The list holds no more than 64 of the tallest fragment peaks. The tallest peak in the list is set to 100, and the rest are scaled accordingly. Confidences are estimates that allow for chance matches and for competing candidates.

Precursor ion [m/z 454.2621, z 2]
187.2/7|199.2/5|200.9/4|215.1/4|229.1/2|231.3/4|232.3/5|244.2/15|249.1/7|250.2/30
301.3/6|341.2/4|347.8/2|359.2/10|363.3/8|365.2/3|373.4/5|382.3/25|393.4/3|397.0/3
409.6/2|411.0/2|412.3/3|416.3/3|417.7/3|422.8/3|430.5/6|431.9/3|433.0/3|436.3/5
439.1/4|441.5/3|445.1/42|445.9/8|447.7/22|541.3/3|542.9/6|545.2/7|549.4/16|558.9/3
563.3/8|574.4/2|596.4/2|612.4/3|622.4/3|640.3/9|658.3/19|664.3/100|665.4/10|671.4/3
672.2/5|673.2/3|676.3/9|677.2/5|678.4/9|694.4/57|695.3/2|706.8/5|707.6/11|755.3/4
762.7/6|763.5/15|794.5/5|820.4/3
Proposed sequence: SGVDVSLPK(+6), confident
PTMs: a heavy SILAC label on K9
Molecular formula: C33[13C]6H68N10O14
Precursor error: -2.3 ppm
Intensity explained: 52%
Cleavages seen: 5 of 8
Protein match: AHNAK nucleoprotein (Ahnak, E9Q616)
Precursor neutral mass: 906.510 Da
Stretches of unproven order: S1-G2, V5-S6, P8-K9
Fragment assignments:
664.3  y6
445.1  precursor-H2O++
250.2  y2
382.3  y7++
658.3  b7
549.4  y5
244.2  b3
763.5  y7
359.2  b4
665.4  y6 isotope
640.3  b7-H2O
363.3  y3
545.2  b6
341.2  b4-H2O

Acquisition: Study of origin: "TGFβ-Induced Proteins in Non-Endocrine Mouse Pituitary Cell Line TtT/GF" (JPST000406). organism=Mus musculus. Recorded for this sample: strain: TtT/GF; material: cultured cells; silac mix: vehicle (light) and TGFβ (heavy); fraction: fraction 9. Protease used: trypsin. The experiment used LTQ Orbitrap as its mass spectrometer. Fragment m/z values are accurate only to about 0.5.